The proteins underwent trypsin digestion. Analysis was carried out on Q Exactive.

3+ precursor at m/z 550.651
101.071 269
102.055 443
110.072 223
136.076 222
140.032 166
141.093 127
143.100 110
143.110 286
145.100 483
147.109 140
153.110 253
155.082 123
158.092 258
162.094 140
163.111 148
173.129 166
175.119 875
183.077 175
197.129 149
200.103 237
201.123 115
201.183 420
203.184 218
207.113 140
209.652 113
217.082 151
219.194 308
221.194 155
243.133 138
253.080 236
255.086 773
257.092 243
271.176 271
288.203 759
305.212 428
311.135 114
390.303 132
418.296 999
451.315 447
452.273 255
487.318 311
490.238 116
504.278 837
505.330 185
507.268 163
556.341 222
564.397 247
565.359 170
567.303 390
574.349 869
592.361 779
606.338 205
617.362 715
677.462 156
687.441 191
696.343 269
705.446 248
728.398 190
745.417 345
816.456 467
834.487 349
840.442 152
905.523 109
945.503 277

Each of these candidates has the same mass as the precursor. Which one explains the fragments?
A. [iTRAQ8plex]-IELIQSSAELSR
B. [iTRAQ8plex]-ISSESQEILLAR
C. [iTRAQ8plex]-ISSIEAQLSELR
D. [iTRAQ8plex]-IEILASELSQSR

Choice C ([iTRAQ8plex]-ISSIEAQLSELR).

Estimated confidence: almost certain
Peaks accounted for:
| m/z | ion |
|---|---|
| 175.119 | y1 |
| 288.203 | y2 |
| 504.278 | y4 |
| 617.362 | y5 |
| 745.417 | y6 |
| 816.456 | y7 |
| 945.503 | y8 |
| 418.296 | b1 |
| 505.330 | b2 |
| 592.361 | b3 |
| 705.446 | b4 |
| 834.487 | b5 |
| 905.523 | b6 |
| 158.092 | y1-NH3 |
| 271.176 | y2-NH3 |
| 728.398 | y6-NH3 |
| 487.318 | b2-H2O |
| 574.349 | b3-H2O |
| 687.441 | b4-H2O |
| 390.303 | a1 |
| 173.129 | internal-SI-CO |
| 200.103 | internal-AQ |
| 201.123 | internal-SI |
| 217.082 | internal-SE |
| 243.133 | internal-IE |
| 101.071 | imm. Q |
| 102.055 | imm. E |
| 305.212 | cleaved tag |